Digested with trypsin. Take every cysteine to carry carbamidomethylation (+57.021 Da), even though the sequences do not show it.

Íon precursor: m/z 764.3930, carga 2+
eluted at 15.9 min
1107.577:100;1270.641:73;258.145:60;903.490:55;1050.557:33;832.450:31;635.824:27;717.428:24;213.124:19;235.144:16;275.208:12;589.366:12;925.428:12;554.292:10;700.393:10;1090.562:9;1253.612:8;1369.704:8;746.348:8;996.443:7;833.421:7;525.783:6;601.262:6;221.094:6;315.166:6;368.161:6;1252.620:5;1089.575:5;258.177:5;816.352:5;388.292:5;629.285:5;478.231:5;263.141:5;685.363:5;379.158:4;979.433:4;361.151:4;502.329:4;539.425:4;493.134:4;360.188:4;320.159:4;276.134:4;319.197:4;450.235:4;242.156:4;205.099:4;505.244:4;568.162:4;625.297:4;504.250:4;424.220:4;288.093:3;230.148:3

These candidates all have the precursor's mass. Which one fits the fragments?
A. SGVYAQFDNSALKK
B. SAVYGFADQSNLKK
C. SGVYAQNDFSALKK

B, sequence SAVYGFADQSNLKK.

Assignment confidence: very strong, 99%
Identified fragments: 205.099 -> internal GF, 221.094 -> internal YG, 230.148 -> a_3, 235.144 -> internal VY-CO, 258.145 -> b_3, 258.177 -> y_2-NH3, 263.141 -> internal VY, 275.208 -> y_2, 276.134 -> internal GFA, 315.166 -> internal SNL, 320.159 -> internal VYG, 368.161 -> internal YGF, 388.292 -> y_3, 450.235 -> a_5, 478.231 -> b_5, 502.329 -> y_4, 525.783 -> y_9++, 554.292 -> y_10++, 589.366 -> y_5, 625.297 -> b_6, 635.824 -> y_11++, 685.363 -> y_12++, 700.393 -> y_6-NH3, 717.428 -> y_6, 832.450 -> y_7, 903.490 -> y_8, 1050.557 -> y_9, 1089.575 -> y_10-H2O, 1090.562 -> y_10-NH3, 1107.577 -> y_10, 1252.620 -> y_11-H2O, 1253.612 -> y_11-NH3, 1270.641 -> y_11, 1369.704 -> y_12